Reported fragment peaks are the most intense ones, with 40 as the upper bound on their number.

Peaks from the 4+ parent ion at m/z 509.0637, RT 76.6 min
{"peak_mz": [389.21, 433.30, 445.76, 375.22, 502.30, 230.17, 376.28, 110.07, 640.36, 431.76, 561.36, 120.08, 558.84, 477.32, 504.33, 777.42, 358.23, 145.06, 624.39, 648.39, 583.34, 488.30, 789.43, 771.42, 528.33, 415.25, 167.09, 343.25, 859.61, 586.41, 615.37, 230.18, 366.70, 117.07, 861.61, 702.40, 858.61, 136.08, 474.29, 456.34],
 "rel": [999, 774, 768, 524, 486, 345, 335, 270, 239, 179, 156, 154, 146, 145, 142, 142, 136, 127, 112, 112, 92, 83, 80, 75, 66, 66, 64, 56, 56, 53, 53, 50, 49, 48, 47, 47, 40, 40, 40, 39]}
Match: [TMT6plex]-QPQGHLLLIGVSGAGK[TMT6plex] (firm)
Modifications: a TMT 6/10/11-plex tag on the N-terminus and a TMT 6/10/11-plex tag on K16
Calculated mass: 2032.2199 Da
Precursor error: +2.9 ppm
Intensity explained: 72%
Source protein: Cytoplasmic dynein 1 heavy chain 1 (DYNC1H1, Q14204)
Taxon: Homo sapiens
Measured neutral mass: 2032.226 Da
Fragment assignments: [(110.07, "imm(H)"), (117.07, "int SG-CO"), (145.06, "int SG"), (230.17, "cleaved tag"), (358.23, "b1"), (376.28, "y1"), (389.21, "b5^2"), (433.30, "y2"), (445.76, "b6^2"), (502.30, "b7^2"), (504.33, "y3"), (558.84, "b8^2"), (561.36, "y4"), (583.34, "b3"), (640.36, "b4"), (648.39, "y5"), (777.42, "b5")]
Probably co-isolated: [TMT6plex]-QGLSSSIFTK[TMT6plex], charge 3, m/z 509.31; its peaks: b2 415.25, y2 477.32, b3 528.33, b4 615.37, y3 624.39, b5 702.40, b6 789.43

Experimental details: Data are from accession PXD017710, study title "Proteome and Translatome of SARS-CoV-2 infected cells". Origin (species): Homo sapiens. Methanol/chloroform precipitation, urea lysis, LysC/trypsin digestion, C18 SepPak desalting, TMT labelling, pooling, high-pH reversed-phase fractionation (8 fractions); Q Exactive HF. Sample details: run type: fraction series; material: cells; fraction: 7. The proteins had been digested by trypsin. For these measurements the instrument was Q Exactive HF and fragmentation was done by HCD.